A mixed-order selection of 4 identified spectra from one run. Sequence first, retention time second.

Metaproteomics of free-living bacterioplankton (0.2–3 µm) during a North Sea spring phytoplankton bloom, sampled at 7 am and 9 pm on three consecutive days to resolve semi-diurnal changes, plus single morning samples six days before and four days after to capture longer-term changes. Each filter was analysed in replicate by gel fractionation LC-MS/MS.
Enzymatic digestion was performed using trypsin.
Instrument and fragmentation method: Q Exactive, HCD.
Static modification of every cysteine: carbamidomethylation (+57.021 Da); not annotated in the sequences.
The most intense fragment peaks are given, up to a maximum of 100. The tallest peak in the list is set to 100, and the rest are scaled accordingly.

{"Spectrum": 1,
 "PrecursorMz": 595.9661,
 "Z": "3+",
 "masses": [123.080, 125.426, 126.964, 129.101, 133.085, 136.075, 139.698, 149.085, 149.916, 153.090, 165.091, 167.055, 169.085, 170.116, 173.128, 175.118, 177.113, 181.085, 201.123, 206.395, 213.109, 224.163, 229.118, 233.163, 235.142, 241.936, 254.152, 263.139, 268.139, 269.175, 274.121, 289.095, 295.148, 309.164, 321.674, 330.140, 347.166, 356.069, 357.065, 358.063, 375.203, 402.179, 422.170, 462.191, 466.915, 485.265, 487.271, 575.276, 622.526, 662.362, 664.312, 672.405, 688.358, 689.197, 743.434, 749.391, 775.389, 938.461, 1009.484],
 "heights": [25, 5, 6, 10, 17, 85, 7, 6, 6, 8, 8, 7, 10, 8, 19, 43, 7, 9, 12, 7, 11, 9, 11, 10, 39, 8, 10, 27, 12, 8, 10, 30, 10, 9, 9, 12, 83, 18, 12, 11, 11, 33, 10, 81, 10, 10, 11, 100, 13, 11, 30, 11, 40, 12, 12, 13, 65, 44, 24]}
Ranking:
  YVICQIAYSLIDGDR: 99%
Assigned peaks:
- 175.118: y1
- 347.166: y3
- 462.191: y4
- 575.276: y5
- 688.358: y6
- 775.389: y7
- 938.461: y8
- 1009.484: y9
- 263.139: b2
- 664.312: b5
- 330.140: y3-17
- 235.142: a2
- 173.128: internal SL-28
- 201.123: internal SL
- 229.118: internal ID
- 274.121: internal IC
- 289.095: internal CQ
- 402.179: internal ICQ
- 136.075: Imm-Y
Recorded at 121.5 min

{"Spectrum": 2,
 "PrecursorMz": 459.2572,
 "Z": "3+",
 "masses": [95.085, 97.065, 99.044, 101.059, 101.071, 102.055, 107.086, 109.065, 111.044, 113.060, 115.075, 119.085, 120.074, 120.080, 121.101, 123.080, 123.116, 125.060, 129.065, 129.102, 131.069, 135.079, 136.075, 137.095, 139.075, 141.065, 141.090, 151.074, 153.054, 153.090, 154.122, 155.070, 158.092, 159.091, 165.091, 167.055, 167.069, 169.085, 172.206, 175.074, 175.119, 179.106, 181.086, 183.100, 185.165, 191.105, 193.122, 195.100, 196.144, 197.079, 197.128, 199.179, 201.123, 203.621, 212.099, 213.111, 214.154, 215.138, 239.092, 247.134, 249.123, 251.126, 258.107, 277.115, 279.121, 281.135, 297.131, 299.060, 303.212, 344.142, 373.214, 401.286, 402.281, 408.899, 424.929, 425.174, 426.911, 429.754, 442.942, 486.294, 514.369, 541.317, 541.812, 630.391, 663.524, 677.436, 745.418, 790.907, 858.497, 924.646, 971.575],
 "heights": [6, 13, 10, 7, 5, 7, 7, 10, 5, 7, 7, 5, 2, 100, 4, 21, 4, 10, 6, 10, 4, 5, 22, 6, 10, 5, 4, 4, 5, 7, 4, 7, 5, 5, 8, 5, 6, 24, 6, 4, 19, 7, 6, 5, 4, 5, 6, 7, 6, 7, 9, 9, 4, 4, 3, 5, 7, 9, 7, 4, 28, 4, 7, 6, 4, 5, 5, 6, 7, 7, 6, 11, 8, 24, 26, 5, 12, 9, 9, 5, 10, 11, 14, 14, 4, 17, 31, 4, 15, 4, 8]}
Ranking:
  FEQLIDDLVKR: 99%
Assigned peaks:
- 175.119: y1
- 303.212: y2
- 402.281: y3
- 630.391: y5
- 745.418: y6
- 373.214: y6^2
- 858.497: y7
- 429.754: y7^2
- 971.575: y8
- 486.294: y8^2
- 277.115: b2
- 158.092: y1-17
- 541.317: y9-18^2
- 541.812: y9-17^2
- 249.123: a2
- 344.142: internal IDD
- 101.071: Imm-Q
- 102.055: Imm-E
- 120.080: Imm-F
Recorded at 89.3 min

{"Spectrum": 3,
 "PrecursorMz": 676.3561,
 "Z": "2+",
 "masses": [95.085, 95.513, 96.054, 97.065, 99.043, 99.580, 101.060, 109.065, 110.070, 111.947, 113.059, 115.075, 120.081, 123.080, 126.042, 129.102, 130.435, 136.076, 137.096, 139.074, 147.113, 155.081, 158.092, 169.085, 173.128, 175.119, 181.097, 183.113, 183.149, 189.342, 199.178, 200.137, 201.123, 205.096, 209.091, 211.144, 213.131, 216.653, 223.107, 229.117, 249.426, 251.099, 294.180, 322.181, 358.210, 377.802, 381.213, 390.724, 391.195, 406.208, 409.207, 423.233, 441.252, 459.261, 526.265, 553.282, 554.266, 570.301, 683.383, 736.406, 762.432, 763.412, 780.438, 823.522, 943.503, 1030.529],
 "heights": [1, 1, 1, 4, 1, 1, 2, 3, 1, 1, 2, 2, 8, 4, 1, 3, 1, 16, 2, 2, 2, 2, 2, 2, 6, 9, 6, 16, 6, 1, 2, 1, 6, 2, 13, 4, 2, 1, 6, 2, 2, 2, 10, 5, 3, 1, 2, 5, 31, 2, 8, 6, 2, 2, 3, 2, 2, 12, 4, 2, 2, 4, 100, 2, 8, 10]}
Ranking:
  [Gln->pyro-Glu]-QPISYPIFTFR: 99%
Assigned peaks:
- 175.119: y1
- 423.233: y3
- 570.301: y4
- 683.383: y5
- 780.438: y6
- 390.724: y6^2
- 943.503: y7
- 209.091: b2
- 409.207: b4
- 1030.529: b9
- 158.092: y1-17
- 406.208: y3-17
- 553.282: y4-17
- 762.432: y6-18
- 763.412: y6-17
- 391.195: b4-18
- 554.266: b5-18
- 181.097: a2
- 294.180: a3
- 381.213: a4
- 173.128: internal IS-28
- 183.113: internal IS-18
- 183.149: internal PI-28
- 201.123: internal IS
- 211.144: internal PI
- 358.210: internal PIF
- 459.261: internal PIFT
- 120.081: Imm-F
- 136.076: Imm-Y
Recorded at 120.8 min

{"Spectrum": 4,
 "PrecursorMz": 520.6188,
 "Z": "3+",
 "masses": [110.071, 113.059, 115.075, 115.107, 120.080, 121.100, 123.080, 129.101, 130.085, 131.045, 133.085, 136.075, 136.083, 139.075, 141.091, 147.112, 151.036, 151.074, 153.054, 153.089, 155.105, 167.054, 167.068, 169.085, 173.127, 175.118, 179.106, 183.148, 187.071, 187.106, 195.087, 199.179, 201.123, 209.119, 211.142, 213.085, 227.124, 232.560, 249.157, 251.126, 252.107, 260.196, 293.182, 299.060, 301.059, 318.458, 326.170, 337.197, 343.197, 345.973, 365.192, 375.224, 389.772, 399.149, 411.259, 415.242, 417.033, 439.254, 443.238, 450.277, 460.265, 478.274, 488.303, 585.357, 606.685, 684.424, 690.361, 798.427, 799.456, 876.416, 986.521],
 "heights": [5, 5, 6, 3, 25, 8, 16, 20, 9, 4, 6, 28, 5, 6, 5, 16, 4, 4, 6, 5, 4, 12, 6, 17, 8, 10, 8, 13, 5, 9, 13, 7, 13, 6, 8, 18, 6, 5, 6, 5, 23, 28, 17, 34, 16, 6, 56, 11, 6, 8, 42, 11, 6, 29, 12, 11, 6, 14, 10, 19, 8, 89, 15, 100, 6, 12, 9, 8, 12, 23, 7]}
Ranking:
  GHGLIPDADVPLDLK: 99%
Assigned peaks:
- 147.112: y1
- 260.196: y2
- 375.224: y3
- 488.303: y4
- 585.357: y5
- 293.182: y5^2
- 684.424: y6
- 799.456: y7
- 195.087: b2
- 252.107: b3
- 365.192: b4
- 478.274: b5
- 876.416: b9
- 129.101: y1-18
- 130.085: y1-17
- 460.265: b5-18
- 337.197: a4
- 450.277: a5
- 183.148: internal IP-28
- 187.071: internal DA
- 211.142: internal IP
- 213.085: internal PD
- 326.170: internal IPD
- 399.149: internal PDAD
- 439.254: internal LIPD
- 110.071: Imm-H
Recorded at 89.5 min